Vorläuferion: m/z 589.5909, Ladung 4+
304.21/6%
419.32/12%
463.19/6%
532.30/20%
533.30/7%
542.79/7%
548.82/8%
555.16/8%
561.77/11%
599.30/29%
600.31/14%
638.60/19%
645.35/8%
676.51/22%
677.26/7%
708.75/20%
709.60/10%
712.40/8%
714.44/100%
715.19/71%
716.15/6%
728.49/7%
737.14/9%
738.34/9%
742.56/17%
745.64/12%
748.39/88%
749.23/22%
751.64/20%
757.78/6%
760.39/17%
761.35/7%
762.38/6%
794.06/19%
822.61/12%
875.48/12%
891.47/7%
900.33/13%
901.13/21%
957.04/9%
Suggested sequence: ITNNINVLIK[Label:13C(6)15N(2)]DLFHIPPSYK[Label:13C(6)15N(2)] [0.99]
Formula: C98[13C]12H175N23[15N]4O29
Monoisotopic mass: 2354.3333 Da
Error: +0.5 ppm
Explained intensity: 49%
Protein: Apoptosis inhibitor 5 (API5, Q9BZZ5)
Taxon: Homo sapiens
Observed mass: 2354.334 Da
Order not fixed by the main ion series: N6-V7, L8-H14, P16-K20
Fragment ions: 714.44 -> y18+++, 748.39 -> y19+++, 599.30 -> y5, 676.51 -> y17+++, 638.60 -> y16+++, 794.06 -> y13++, 600.31 -> y5 13C, 900.33 -> y15++, 822.61 -> b14++, 957.04 -> y16++, 548.82 -> b14+++, 712.40 -> y6, 891.47 -> y15-H2O++

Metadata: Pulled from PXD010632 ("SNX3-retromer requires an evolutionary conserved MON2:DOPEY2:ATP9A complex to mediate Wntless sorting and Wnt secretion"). The sample was taken from Homo sapiens. Experimental condition: strain: RPE-1; material: cell lysate; extract: GFP nanotrap immunoprecipitation; silac channels: GFP (light), GFP-SNX3 (medium), GFP-SNX12 (heavy). Enzymatic digestion was performed using trypsin. Instrument: LTQ Orbitrap Velos; fragmentation: CID. Fragment tolerance: 0.5 m/z.